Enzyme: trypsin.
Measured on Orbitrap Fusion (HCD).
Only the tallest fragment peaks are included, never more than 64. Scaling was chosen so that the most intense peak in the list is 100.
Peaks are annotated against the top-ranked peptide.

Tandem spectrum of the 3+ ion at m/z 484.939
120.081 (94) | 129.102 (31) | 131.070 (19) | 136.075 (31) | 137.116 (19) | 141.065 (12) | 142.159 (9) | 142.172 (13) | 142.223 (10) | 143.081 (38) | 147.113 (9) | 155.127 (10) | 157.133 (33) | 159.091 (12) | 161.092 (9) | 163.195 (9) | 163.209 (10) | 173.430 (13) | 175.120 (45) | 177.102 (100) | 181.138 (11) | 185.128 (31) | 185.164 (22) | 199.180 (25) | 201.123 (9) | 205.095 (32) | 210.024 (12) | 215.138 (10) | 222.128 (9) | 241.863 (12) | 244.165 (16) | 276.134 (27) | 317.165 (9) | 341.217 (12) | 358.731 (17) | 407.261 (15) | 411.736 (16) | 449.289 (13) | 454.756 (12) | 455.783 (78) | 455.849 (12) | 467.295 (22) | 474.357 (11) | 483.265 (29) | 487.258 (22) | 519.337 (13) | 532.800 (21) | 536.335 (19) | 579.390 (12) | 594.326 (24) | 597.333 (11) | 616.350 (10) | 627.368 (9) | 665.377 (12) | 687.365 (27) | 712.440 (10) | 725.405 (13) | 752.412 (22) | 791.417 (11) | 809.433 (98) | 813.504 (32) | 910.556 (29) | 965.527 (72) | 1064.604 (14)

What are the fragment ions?
* 120.081 = immonium F
* 137.116 = y1-H2O
* 155.127 = y1
* 177.102 = a2
* 205.095 = b2
* 276.134 = b3
* 341.217 = internal ALVG
* 454.756 = y9²⁺
* 483.265 = y10²⁺
* 532.800 = y11²⁺
* 536.335 = y5
* 616.350 = y13-NH3²⁺
* 665.377 = y6
* 752.412 = y7
* 791.417 = y8-H2O
* 809.433 = y8
* 965.527 = y10
* 1064.604 = y11

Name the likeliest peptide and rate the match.
1) GFALVGVGSEASSK[Label:13C(6)15N(2)]K[Label:13C(6)15N(2)] (0.99)

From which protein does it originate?
Cleavage and polyadenylation specificity factor subunit 6 (CPSF6, Q16630), residues 125 to 139.